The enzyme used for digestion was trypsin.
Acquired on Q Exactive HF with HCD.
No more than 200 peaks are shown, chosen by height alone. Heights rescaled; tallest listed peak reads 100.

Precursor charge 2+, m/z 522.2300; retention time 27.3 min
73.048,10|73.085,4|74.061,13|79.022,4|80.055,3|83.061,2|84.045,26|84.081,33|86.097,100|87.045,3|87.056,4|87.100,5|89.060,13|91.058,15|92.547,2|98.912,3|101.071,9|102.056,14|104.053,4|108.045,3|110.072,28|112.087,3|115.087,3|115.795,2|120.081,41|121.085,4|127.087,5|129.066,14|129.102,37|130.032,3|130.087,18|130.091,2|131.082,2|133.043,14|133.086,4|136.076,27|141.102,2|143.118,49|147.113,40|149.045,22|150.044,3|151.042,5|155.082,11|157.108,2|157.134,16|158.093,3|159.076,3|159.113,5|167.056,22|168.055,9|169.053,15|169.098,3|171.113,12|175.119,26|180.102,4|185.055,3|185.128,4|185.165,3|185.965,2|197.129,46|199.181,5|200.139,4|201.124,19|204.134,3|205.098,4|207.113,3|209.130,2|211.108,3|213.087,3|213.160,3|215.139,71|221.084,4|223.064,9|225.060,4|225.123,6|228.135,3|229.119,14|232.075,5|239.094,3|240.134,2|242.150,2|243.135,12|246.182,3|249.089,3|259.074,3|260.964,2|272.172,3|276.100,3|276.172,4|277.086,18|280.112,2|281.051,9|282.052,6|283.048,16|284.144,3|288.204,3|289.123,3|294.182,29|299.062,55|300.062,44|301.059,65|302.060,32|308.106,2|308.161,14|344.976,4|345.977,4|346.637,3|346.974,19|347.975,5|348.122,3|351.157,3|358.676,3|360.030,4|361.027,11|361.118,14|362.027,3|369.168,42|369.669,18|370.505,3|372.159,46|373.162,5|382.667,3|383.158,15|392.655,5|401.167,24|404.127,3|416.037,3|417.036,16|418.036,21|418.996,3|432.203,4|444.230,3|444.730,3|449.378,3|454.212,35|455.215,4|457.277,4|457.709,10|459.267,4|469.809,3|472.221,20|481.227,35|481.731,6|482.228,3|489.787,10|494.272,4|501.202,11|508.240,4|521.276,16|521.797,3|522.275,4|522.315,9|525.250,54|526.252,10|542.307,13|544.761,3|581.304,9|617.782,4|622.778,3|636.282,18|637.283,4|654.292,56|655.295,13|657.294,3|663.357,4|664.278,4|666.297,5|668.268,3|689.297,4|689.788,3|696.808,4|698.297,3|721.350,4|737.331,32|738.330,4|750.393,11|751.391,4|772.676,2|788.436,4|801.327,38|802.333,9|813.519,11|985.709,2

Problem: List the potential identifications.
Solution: EIM[Oxidation]EAC[Carbamidomethyl]FK
Match confidence: 0.99
Close rivals: none in contention

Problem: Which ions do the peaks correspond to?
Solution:
- 86.097: immonium L/I
- 215.139: a2
- 654.292: y5
- 525.250: y4
- 372.159: b3-H2O
- 369.168: y6-CH4SO^2
- 120.081: immonium F
- 147.113: y1
- 801.327: y6
- 129.102: y1-H2O
- 454.212: y3
- 84.081: immonium K-NH3
- 737.331: y6-CH4SO
- 294.182: y2
- 84.045: immonium E-H2O
- 401.167: y6^2
- 636.282: y5-H2O
- 130.087: y1-NH3
- 369.669: y6-CH4SO^2 iso1
- 133.043: immonium C(cam)
- 361.118: internal-EAC[Carbamidomethyl]
- 102.056: a1
- 655.295: y5 iso1
- 243.135: b2
- 501.202: b4-H2O
- 526.252: b5-CH4SO
- 457.709: y7^2
- 802.333: y6 iso1
- 225.123: b2-H2O
- 373.162: b3-H2O iso1
- 87.100: immonium L/I iso1
- 392.655: y6-NH3^2
- 121.085: immonium F iso1
- 455.215: b4-CH4SO
- 637.283: y5-H2O iso1
- 738.330: y6-CH4SO iso1
- 104.053: immonium M
- 276.172: y2-H2O
- 348.122: internal-M[Oxidation]EA